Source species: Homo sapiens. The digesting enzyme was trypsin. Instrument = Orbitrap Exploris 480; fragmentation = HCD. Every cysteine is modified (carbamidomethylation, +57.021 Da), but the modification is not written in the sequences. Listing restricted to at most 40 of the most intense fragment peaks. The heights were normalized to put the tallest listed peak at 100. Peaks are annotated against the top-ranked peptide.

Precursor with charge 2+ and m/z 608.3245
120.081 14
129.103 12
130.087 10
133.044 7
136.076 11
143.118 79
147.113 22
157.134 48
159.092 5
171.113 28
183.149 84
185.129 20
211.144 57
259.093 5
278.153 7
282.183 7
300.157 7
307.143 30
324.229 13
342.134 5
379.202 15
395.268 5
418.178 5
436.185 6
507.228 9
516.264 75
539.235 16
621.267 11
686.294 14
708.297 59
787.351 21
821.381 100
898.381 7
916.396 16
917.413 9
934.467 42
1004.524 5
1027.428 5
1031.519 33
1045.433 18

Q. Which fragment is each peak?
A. [(147.11, "y1"), (307.14, "y2"), (436.19, "y3"), (507.23, "y4"), (621.27, "y5"), (708.30, "y6"), (821.38, "y7"), (934.47, "y8"), (1031.52, "y9"), (516.26, "y9(2+)"), (185.13, "b2"), (282.18, "b3"), (395.27, "b4"), (129.10, "y1-H2O"), (130.09, "y1-NH3"), (418.18, "y3-H2O"), (157.13, "a2"), (183.15, "LP-CO internal"), (211.14, "LP internal"), (324.23, "LPL internal"), (133.04, "imm(C(cam))")]

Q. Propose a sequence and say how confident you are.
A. ALPLLSNAECK, probability 99%

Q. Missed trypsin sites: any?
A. Missed cleavages: none.